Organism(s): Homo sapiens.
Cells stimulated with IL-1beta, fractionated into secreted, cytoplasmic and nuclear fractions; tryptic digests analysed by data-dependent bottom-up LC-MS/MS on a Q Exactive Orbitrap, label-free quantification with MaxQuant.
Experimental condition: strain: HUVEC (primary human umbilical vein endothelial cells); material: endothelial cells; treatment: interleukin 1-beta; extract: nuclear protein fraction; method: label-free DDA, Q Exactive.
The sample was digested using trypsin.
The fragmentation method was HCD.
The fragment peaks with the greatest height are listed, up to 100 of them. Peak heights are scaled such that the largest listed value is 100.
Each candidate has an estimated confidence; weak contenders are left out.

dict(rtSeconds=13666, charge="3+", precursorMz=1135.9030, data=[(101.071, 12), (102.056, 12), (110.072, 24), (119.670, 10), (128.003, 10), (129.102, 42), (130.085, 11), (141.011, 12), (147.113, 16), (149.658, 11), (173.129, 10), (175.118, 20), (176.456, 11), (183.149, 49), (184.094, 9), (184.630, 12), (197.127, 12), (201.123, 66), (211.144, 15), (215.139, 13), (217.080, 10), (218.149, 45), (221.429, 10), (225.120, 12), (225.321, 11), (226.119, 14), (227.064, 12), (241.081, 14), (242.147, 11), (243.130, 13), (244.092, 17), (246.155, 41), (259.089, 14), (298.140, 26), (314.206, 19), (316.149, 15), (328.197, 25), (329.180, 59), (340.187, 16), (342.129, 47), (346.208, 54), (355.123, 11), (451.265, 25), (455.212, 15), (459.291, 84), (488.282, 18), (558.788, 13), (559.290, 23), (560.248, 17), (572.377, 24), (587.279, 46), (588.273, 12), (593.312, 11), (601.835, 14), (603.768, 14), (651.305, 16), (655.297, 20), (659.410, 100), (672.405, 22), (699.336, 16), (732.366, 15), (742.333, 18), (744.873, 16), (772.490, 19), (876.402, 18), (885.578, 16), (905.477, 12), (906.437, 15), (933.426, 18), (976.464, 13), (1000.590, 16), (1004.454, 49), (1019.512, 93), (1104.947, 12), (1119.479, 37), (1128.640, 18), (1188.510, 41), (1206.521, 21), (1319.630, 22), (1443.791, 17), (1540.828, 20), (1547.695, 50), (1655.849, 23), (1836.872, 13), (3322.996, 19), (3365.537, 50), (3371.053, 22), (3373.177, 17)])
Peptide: DRLSDSTTGADSLLDISSEADQQDLLSLLQAK
P(correct): 0.99
Molecular formula: C141H237N39O58; Mass error: +2.3 ppm; Explained intensity: 51%; Order taken from the database: D1-D5, S6-T8, L13-D15, I16-Q22
Ions assigned: 147.113 (y1) | 218.149 (y2) | 346.208 (y3) | 459.291 (y4) | 572.377 (y5) | 659.410 (y6) | 772.490 (y7) | 885.578 (y8) | 1000.590 (y9) | 1128.640 (y10) | 587.279 (b5) | 876.402 (b8) | 933.426 (b9) | 1004.454 (b10) | 1119.479 (b11) | 560.248 (b11^2) | 1206.521 (b12) | 603.768 (b12^2) | 1547.695 (b15) | 129.102 (y1-18) | 130.085 (y1-17) | 201.123 (y2-17) | 328.197 (y3-18) | 329.180 (y3-17) | 1188.510 (b12-18) | 651.305 (b13-18^2) | 976.464 (a10) | 217.080 (internal SE) | 242.147 (internal LQ) | 244.092 (internal DQ) | 298.140 (internal LSD-18) | 314.206 (internal SLL) | 316.149 (internal LSD) | 101.071 (immonium Q) | 102.056 (immonium E)